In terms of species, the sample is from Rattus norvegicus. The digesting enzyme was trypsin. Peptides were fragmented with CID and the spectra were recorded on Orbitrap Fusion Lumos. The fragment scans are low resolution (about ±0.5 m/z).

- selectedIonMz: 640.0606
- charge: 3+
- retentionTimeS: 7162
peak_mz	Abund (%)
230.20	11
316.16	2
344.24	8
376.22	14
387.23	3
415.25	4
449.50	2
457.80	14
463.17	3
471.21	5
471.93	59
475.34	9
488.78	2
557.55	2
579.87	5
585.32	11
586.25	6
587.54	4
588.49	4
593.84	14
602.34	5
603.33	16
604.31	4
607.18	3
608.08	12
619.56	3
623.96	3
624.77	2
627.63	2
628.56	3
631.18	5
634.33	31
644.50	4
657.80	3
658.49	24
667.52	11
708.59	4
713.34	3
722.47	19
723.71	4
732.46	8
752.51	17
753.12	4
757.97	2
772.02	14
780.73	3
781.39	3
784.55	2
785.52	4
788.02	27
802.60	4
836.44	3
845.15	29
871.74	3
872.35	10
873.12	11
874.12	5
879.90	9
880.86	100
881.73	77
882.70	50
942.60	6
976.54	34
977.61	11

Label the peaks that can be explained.
376.22 y1 +K(+229.16), 475.34 y2 +V, 603.33 y3 +Q, 732.46 y4 +E, 976.54 y6 +PF, 488.78 y6 2+, 667.52 y7 2+ +K(+229.16), 752.51 y9 2+ +GL, 788.02 y10 2+ +A, 344.24 b1 +(+229.16)-N, 415.25 b2 +A, 942.60 b5 +GLK(+229.16), 471.93 b5 2+, 593.84 b7 2+ +PF, 722.47 b9 2+ +EQ, 772.02 b10 2+ +V, 316.16 a1, 387.23 a2, 585.32 b4 or y3-H2O, 658.49 b8 2+ or y7-H2O 2+, 634.33 precursor-H2O 3+, 604.31 y3 isotope, 977.61 y6 isotope

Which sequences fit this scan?
(+229.16)-NAGLK(+229.16)PFEQVK(+229.16) - high